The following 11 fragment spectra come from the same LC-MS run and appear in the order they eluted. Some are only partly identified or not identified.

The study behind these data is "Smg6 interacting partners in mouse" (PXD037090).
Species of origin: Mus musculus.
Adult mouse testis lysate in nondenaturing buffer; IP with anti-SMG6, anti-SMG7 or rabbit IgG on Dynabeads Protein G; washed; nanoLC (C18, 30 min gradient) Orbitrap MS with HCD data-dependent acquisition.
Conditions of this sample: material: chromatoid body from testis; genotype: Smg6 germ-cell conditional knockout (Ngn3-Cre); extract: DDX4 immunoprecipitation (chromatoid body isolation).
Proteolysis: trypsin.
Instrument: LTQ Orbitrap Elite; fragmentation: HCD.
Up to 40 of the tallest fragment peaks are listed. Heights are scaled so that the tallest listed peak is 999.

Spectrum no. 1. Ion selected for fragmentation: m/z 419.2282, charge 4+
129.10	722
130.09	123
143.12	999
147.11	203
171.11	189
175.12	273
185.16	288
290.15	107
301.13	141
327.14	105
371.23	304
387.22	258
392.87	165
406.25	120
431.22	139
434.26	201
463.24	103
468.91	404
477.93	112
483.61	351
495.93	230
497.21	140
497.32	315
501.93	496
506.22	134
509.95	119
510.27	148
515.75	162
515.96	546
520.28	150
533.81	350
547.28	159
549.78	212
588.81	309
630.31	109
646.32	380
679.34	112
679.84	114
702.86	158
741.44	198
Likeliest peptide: GLVLDHGARHPDMKK [good]
Modified residues: none; Formula: C72H120N24O20S; Bond coverage: 7 of 14; Order not shown by the fragments: G1-L2, G7-D12, M13-K14
Interpreted peaks:
129.10	722	y1-H2O
130.09	123	y1-NH3
143.12	999	a2
147.11	203	y1
171.11	189	b2
175.12	273	unknown
185.16	288	unknown
290.15	107	unknown
301.13	141	unknown
327.14	105	unknown
371.23	304	unknown
387.22	258	unknown
392.87	165	y10+++
406.25	120	y3
431.22	139	y11+++
434.26	201	unknown
463.24	103	unknown
468.91	404	y12+++
477.93	112	unknown
483.61	351	unknown
495.93	230	unknown
497.21	140	unknown
497.32	315	unknown
501.93	496	y13+++
506.22	134	unknown
509.95	119	unknown
510.27	148	unknown
515.75	162	unknown
515.96	546	unknown
520.28	150	y9++
533.81	350	unknown
547.28	159	unknown
549.78	212	unknown
588.81	309	y10++
630.31	109	unknown
646.32	380	y11++
679.34	112	unknown
679.84	114	unknown
702.86	158	y12++
741.44	198	unknown

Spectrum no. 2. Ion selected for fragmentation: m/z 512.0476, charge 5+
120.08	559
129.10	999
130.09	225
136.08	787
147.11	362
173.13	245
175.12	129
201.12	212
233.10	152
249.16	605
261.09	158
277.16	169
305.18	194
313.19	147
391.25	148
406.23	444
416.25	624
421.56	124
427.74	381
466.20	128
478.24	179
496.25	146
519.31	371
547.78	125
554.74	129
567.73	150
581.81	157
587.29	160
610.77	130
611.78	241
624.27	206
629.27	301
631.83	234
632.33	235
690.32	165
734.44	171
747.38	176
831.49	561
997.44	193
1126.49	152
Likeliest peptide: LSAHS[Phospho]PGHVSGHFMAEPSKITSAK [tentative]; LSAHSPGHVS[Phospho]GHFMAEPSKITSAK [speculative]
Interpreted peaks, assuming the first:
120.08	559	immonium F
129.10	999	y1-H2O
130.09	225	y1-NH3
136.08	787	unknown
147.11	362	y1
173.13	245	a2
175.12	129	unknown
201.12	212	b2
233.10	152	unknown
249.16	605	unknown
261.09	158	unknown
277.16	169	unknown
305.18	194	y3
313.19	147	int. PSK
391.25	148	unknown
406.23	444	y4
416.25	624	y8++
421.56	124	unknown
427.74	381	unknown
466.20	128	unknown
478.24	179	b5-H3PO4
496.25	146	unknown
519.31	371	y5
547.78	125	unknown
554.74	129	unknown
567.73	150	unknown
581.81	157	y11++
587.29	160	unknown
610.77	130	unknown
611.78	241	unknown
624.27	206	b12++
629.27	301	unknown
631.83	234	unknown
632.33	235	unknown
690.32	165	unknown
734.44	171	y7
747.38	176	unknown
831.49	561	y8
997.44	193	unknown
1126.49	152	unknown

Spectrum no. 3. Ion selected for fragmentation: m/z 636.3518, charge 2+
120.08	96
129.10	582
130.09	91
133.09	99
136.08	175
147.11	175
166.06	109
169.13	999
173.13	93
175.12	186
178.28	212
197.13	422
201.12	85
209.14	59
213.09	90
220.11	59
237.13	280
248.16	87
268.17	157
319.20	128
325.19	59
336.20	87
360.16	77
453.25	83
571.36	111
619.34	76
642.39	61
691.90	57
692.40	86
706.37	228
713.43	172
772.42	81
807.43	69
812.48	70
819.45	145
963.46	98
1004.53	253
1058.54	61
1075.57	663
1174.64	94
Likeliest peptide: PVAGQLSNSVATK [firm]
Modified residues: none; Formula: C54H94N16O19; Bond coverage: 10 of 12; Order not shown by the fragments: N8-V10
Interpreted peaks:
120.08	96	unknown
129.10	582	y1-H2O
130.09	91	y1-NH3
133.09	99	unknown
136.08	175	unknown
147.11	175	y1
166.06	109	unknown
169.13	999	a2
173.13	93	int. LS-CO
175.12	186	unknown
178.28	212	unknown
197.13	422	b2
201.12	85	int. LS
209.14	59	unknown
213.09	90	unknown
220.11	59	unknown
237.13	280	unknown
248.16	87	y2
268.17	157	b3
319.20	128	y3
325.19	59	b4
336.20	87	unknown
360.16	77	unknown
453.25	83	b5
571.36	111	unknown
619.34	76	y6
642.39	61	unknown
691.90	57	unknown
692.40	86	unknown
706.37	228	y7
713.43	172	unknown
772.42	81	unknown
807.43	69	unknown
812.48	70	unknown
819.45	145	y8
963.46	98	unknown
1004.53	253	y10
1058.54	61	y11-NH3
1075.57	663	y11
1174.64	94	y12

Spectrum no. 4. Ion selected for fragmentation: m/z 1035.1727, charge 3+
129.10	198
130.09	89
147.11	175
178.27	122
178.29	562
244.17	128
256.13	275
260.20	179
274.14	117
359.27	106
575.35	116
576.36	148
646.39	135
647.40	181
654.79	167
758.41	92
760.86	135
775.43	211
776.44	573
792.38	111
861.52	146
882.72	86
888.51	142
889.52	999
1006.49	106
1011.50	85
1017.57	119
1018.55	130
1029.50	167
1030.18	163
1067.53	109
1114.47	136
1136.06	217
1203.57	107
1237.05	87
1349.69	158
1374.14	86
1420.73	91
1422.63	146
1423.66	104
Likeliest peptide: SSVVDDMVHSNHVLYAPGERPDHCVVIK [good]
Modified residues: none; Formula: C134H211N39O42S2; Bond coverage: 11 of 27; Order not shown by the fragments: S1-V3, V4-V8, S10-H12, V13-L14, P17-D22, H23-V25
Interpreted peaks:
129.10	198	y1-H2O
130.09	89	y1-NH3
147.11	175	y1
178.27	122	unknown
178.29	562	unknown
244.17	128	unknown
256.13	275	b3-H2O
260.20	179	y2
274.14	117	b3
359.27	106	y3
575.35	116	unknown
576.36	148	unknown
646.39	135	unknown
647.40	181	unknown
654.79	167	b12++
758.41	92	unknown
760.86	135	b14++
775.43	211	unknown
776.44	573	unknown
792.38	111	unknown
861.52	146	unknown
882.72	86	unknown
888.51	142	unknown
889.52	999	unknown
1006.49	106	unknown
1011.50	85	unknown
1017.57	119	unknown
1018.55	130	unknown
1029.50	167	precursor-NH3+++
1030.18	163	unknown
1067.53	109	y19++
1114.47	136	unknown
1136.06	217	y20++
1203.57	107	b22++
1237.05	87	unknown
1349.69	158	y12
1374.14	86	unknown
1420.73	91	y13
1422.63	146	unknown
1423.66	104	unknown

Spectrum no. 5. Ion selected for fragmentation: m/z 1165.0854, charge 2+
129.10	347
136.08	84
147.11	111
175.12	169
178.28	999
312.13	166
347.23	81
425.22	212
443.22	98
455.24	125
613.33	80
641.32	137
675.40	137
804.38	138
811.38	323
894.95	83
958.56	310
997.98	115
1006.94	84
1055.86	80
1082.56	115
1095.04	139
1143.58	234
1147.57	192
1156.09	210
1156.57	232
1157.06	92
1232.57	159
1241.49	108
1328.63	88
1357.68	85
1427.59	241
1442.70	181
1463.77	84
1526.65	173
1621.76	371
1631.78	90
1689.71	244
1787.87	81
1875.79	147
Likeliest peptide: [Carbamyl]-AGASIVGVNC[Carbamidomethyl]HFDPSVSLQTVK [speculative]
Interpreted peaks:
129.10	347	y1-H2O
136.08	84	unknown
147.11	111	y1
175.12	169	unknown
178.28	999	unknown
312.13	166	b4-H2O
347.23	81	y3
425.22	212	b5-H2O
443.22	98	b5
455.24	125	unknown
613.33	80	unknown
641.32	137	unknown
675.40	137	y6
804.38	138	unknown
811.38	323	unknown
894.95	83	unknown
958.56	310	y9
997.98	115	unknown
1006.94	84	unknown
1055.86	80	unknown
1082.56	115	unknown
1095.04	139	unknown
1143.58	234	unknown
1147.57	192	unknown
1156.09	210	precursor-H2O++
1156.57	232	precursor-NH3++
1157.06	92	unknown
1232.57	159	unknown
1241.49	108	unknown
1328.63	88	unknown
1357.68	85	unknown
1427.59	241	unknown
1442.70	181	unknown
1463.77	84	unknown
1526.65	173	unknown
1621.76	371	unknown
1631.78	90	y14
1689.71	244	unknown
1787.87	81	y16
1875.79	147	unknown

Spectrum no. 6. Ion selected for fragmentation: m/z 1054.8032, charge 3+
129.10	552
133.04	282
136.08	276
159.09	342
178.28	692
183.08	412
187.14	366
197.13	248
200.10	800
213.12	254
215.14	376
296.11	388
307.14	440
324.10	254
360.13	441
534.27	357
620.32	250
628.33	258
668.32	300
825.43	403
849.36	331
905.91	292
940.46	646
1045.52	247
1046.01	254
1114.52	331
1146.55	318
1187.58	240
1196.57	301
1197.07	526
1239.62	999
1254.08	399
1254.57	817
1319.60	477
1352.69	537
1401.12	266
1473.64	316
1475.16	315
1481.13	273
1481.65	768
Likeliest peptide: AQC[Carbamidomethyl]YMDTEQFEEAVRDYEKVYQTEK as its M+2 isotope [good]
Modified residues: carbamidomethylation on C3; Formula: C136H202N34O49S2; Bond coverage: 7 of 24; Order not shown by the fragments: A1-Q2, T7-D16, Y17-V20, Y21-K25
Interpreted peaks:
129.10	552	y1-H2O
133.04	282	immonium C(cam)
136.08	276	immonium Y
159.09	342	unknown
178.28	692	unknown
183.08	412	b2-NH3
187.14	366	unknown
197.13	248	unknown
200.10	800	b2
213.12	254	unknown
215.14	376	unknown
296.11	388	unknown
307.14	440	unknown
324.10	254	unknown
360.13	441	b3
534.27	357	int. VRDY
620.32	250	unknown
628.33	258	unknown
668.32	300	y5
825.43	403	unknown
849.36	331	unknown
905.91	292	unknown
940.46	646	unknown
1045.52	247	unknown
1046.01	254	unknown
1114.52	331	unknown
1146.55	318	unknown
1187.58	240	y9
1196.57	301	y19++
1197.07	526	y19++ M+1
1239.62	999	unknown
1254.08	399	y20++
1254.57	817	y20++ M+1
1319.60	477	y21++
1352.69	537	unknown
1401.12	266	y22++
1473.64	316	unknown
1475.16	315	unknown
1481.13	273	y23++
1481.65	768	unknown

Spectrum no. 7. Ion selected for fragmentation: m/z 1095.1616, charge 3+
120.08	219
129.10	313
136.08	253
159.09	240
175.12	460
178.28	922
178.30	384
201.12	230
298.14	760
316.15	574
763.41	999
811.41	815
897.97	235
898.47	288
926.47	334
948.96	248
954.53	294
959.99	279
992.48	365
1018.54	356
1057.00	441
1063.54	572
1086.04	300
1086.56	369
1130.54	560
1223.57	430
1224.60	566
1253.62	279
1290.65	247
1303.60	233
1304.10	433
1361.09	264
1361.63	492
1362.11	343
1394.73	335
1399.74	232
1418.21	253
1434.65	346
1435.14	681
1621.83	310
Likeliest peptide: VSEVFDC[Carbamidomethyl]WFESGSMPYAQVHYPFESKR as its M+1 isotope [firm]
Modified residues: carbamidomethylation on C7; Formula: C150H208N36O44S2; Bond coverage: 15 of 26; Order not shown by the fragments: V1-E3, G12-M14, P15-A17, Q18-V19, P22-K26
Interpreted peaks:
120.08	219	immonium F
129.10	313	unknown
136.08	253	immonium Y
159.09	240	immonium W
175.12	460	y1
178.28	922	unknown
178.30	384	unknown
201.12	230	unknown
298.14	760	b3-H2O
316.15	574	b3
763.41	999	y6
811.41	815	y13++
897.97	235	unknown
898.47	288	unknown
926.47	334	y7
948.96	248	y16++
954.53	294	unknown
959.99	279	unknown
992.48	365	y17++
1018.54	356	unknown
1057.00	441	y18++
1063.54	572	y8
1086.04	300	unknown
1086.56	369	unknown
1130.54	560	y19++
1223.57	430	y20++
1224.60	566	unknown
1253.62	279	unknown
1290.65	247	y10
1303.60	233	y21++
1304.10	433	y21++ M+1
1361.09	264	y22++
1361.63	492	unknown
1362.11	343	unknown
1394.73	335	unknown
1399.74	232	unknown
1418.21	253	unknown
1434.65	346	y23++
1435.14	681	unknown
1621.83	310	y13

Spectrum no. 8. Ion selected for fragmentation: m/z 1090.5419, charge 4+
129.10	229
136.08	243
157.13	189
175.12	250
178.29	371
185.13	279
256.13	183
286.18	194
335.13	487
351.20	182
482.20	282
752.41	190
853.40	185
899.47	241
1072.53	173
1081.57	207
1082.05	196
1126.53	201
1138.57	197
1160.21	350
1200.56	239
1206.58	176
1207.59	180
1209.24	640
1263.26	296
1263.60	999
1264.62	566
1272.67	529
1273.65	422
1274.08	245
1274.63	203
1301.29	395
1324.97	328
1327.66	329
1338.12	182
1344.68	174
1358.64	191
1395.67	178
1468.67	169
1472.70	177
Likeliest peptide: LATTALYFTYSALEEEMDRNKDHPAFAPLYFPTELHR as its M+1 isotope [tentative]
Interpreted peaks:
129.10	229	unknown
136.08	243	immonium Y
157.13	189	a2
175.12	250	y1
178.29	371	unknown
185.13	279	b2
256.13	183	unknown
286.18	194	b3
335.13	487	unknown
351.20	182	unknown
482.20	282	unknown
752.41	190	y6
853.40	185	unknown
899.47	241	y7
1072.53	173	unknown
1081.57	207	unknown
1082.05	196	unknown
1126.53	201	unknown
1138.57	197	unknown
1160.21	350	unknown
1200.56	239	unknown
1206.58	176	unknown
1207.59	180	unknown
1209.24	640	unknown
1263.26	296	y31+++
1263.60	999	y31+++ M+1
1264.62	566	unknown
1272.67	529	y10
1273.65	422	unknown
1274.08	245	unknown
1274.63	203	unknown
1301.29	395	unknown
1324.97	328	unknown
1327.66	329	unknown
1338.12	182	unknown
1344.68	174	unknown
1358.64	191	unknown
1395.67	178	unknown
1468.67	169	unknown
1472.70	177	unknown

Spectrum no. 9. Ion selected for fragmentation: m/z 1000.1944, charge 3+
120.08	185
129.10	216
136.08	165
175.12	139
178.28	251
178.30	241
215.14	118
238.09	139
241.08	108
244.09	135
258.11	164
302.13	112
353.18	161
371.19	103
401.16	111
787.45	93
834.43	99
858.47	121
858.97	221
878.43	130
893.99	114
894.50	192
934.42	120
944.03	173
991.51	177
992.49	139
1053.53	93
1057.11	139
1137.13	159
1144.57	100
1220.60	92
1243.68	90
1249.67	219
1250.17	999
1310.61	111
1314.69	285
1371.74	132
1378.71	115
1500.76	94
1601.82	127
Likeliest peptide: ELQEPEC[Carbamidomethyl]IIVAPTRELIN[Deamidated]QIYLEAR [tentative]; ELQEPEC[Carbamidomethyl]IIVAPTRELINQ[Deamidated]IYLEAR [speculative]
Interpreted peaks, assuming the first:
120.08	185	unknown
129.10	216	unknown
136.08	165	immonium Y
175.12	139	y1
178.28	251	unknown
178.30	241	unknown
215.14	118	a2
238.09	139	unknown
241.08	108	unknown
244.09	135	int. N[Deamidated]Q
258.11	164	int. QE
302.13	112	unknown
353.18	161	b3-H2O
371.19	103	b3
401.16	111	unknown
787.45	93	unknown
834.43	99	unknown
858.47	121	unknown
858.97	221	y14++
878.43	130	unknown
893.99	114	unknown
894.50	192	y15++
934.42	120	unknown
944.03	173	y16++
991.51	177	unknown
992.49	139	unknown
1053.53	93	unknown
1057.11	139	y18++
1137.13	159	y19++
1144.57	100	unknown
1220.60	92	unknown
1243.68	90	unknown
1249.67	219	unknown
1250.17	999	y21++
1310.61	111	unknown
1314.69	285	y22++
1371.74	132	unknown
1378.71	115	y23++
1500.76	94	unknown
1601.82	127	unknown

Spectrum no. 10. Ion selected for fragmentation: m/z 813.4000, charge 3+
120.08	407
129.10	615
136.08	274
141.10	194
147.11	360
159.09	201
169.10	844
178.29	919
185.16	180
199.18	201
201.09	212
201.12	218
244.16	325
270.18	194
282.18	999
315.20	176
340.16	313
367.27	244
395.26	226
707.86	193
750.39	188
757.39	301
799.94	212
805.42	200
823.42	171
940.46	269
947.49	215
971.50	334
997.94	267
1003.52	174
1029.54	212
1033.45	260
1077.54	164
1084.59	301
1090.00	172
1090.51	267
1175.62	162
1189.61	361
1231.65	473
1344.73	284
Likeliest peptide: VRGPEYLTQMWHFMCDALIK [good]
Modified residues: none; Formula: C111H168N28O28S3; Bond coverage: 6 of 19; Order not shown by the fragments: V1-W11, F13-D16
Interpreted peaks:
120.08	407	b2-NH3++
129.10	615	y1-H2O
136.08	274	immonium Y
141.10	194	unknown
147.11	360	y1
159.09	201	immonium W
169.10	844	unknown
178.29	919	unknown
185.16	180	unknown
199.18	201	unknown
201.09	212	unknown
201.12	218	unknown
244.16	325	unknown
270.18	194	unknown
282.18	999	unknown
315.20	176	unknown
340.16	313	unknown
367.27	244	unknown
395.26	226	unknown
707.86	193	unknown
750.39	188	unknown
757.39	301	unknown
799.94	212	unknown
805.42	200	unknown
823.42	171	unknown
940.46	269	y8
947.49	215	unknown
971.50	334	unknown
997.94	267	b16++
1003.52	174	unknown
1029.54	212	unknown
1033.45	260	b17++
1077.54	164	y9
1084.59	301	unknown
1090.00	172	b18++
1090.51	267	b18++ M+1
1175.62	162	unknown
1189.61	361	unknown
1231.65	473	unknown
1344.73	284	unknown

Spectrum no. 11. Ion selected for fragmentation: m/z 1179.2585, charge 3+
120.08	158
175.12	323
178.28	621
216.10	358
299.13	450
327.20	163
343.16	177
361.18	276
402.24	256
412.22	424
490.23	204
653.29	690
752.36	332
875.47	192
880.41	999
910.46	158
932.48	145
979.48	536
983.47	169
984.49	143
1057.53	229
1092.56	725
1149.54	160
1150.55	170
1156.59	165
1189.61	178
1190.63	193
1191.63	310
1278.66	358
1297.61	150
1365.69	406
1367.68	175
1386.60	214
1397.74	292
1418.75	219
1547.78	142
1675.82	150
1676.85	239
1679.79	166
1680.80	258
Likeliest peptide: no peptide assigned